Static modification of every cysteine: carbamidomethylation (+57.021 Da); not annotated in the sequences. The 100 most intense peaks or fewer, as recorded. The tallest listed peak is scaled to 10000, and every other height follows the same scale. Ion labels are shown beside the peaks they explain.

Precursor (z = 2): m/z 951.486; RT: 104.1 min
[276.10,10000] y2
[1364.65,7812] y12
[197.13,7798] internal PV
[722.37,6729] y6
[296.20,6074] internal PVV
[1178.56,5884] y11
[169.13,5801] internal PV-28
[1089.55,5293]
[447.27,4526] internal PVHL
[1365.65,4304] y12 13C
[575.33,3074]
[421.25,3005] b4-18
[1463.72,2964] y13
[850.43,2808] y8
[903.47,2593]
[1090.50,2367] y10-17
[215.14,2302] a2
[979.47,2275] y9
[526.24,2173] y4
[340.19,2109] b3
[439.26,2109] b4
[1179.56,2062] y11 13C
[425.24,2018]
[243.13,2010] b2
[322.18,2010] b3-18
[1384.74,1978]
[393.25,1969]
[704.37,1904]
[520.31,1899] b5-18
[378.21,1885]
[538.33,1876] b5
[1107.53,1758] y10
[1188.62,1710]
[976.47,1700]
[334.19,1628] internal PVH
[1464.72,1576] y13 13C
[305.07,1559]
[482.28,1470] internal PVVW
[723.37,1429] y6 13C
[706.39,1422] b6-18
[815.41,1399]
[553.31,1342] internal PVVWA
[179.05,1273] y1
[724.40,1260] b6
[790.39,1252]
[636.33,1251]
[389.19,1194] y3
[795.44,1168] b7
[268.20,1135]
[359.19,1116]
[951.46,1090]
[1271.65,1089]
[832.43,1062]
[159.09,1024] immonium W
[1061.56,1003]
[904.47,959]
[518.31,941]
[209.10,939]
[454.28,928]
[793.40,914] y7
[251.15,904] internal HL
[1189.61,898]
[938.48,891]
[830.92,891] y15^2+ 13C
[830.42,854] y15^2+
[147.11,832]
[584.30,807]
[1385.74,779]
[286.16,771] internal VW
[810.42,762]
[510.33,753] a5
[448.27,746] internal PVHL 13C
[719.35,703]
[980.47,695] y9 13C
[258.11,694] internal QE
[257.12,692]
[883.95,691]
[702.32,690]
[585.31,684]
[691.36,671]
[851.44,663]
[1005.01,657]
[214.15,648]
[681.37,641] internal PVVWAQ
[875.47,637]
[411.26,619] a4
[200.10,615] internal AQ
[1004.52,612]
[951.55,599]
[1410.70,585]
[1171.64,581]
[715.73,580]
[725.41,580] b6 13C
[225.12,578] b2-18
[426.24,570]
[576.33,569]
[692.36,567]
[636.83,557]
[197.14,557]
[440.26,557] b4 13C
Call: ELPVVWAQEGAPVHLPC 0.99
Modifications: only the fixed ones
Bonds covered: 14 of 16
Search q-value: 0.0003
From protein: Lymphocyte activation gene 3 protein (Lag3, Q61790)
Location: 28-44
Protein's organism: Mus musculus
Measured neutral mass: 1900.957 Da
Order not fixed by the main ion series: E1-L2, P12-V13

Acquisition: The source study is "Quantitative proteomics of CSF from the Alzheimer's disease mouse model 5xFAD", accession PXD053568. The sample was prepared from Mus musculus. Recorded for this sample: material: cerebrospinal fluid. Cleaved with trypsin. Spectra were recorded on Q Exactive HF using HCD fragmentation.